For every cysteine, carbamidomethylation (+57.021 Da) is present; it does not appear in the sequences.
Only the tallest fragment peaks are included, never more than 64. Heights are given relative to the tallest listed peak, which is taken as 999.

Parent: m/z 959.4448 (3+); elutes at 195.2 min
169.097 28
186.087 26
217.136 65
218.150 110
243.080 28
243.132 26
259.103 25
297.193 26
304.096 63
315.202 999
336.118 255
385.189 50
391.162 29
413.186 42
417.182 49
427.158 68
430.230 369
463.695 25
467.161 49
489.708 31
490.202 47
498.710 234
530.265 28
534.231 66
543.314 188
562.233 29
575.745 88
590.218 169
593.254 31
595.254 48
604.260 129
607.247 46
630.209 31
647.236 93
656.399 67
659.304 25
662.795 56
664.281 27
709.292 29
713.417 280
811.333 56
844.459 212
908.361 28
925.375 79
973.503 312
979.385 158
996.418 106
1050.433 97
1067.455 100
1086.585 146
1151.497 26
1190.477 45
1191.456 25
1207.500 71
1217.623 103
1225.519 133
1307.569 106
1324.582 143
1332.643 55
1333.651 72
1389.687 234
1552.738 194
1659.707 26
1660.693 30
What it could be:
  QGSGNYGFNAATGVYGDMIEMGILDPAK (confidence 99%)
Modifications: none
Precursor mass error: -1.1 ppm
Matched intensity: 81%
Bonds covered: 20 of 27
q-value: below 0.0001
From protein: Chaperonin GroEL (groEL, P30718)
Protein positions: 471-498
Organism: Pseudomonas aeruginosa
Neutral mass: 2875.313 Da
Ions assigned: 169.097 internal PA, 186.087 b2, 218.150 y2, 243.132 internal IE, 259.103 internal SGN, 297.193 y3-18, 304.096 internal GDM, 315.202 y3, 336.118 internal YGD, 417.182 internal GDMI, 427.158 b5-17, 430.230 y4, 467.161 internal YGDM, 543.314 y5, 590.218 b6-17, 607.247 b6, 647.236 b7-17, 656.399 y6, 713.417 y7, 811.333 b8, 844.459 y8, 908.361 b9-17, 925.375 b9, 973.503 y9, 979.385 b10-17, 996.418 b10, 1050.433 b11-17, 1067.455 b11, 1086.585 y10, 1207.500 b13-18, 1217.623 y11, 1225.519 b13, 1307.569 b14-17, 1324.582 b14, 1332.643 y12, 1333.651 y12+i, 1389.687 y13, 1552.738 y14, 1659.707 b17

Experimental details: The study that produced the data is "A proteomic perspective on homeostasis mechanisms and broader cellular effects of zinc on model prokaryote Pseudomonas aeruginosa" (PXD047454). Source species: Pseudomonas aeruginosa PAO1. Sample details: material: cells; medium: M9 minimal medium; time: 16 h (mid-log phase). The digest was prepared with trypsin. The peptides were measured on Q Exactive.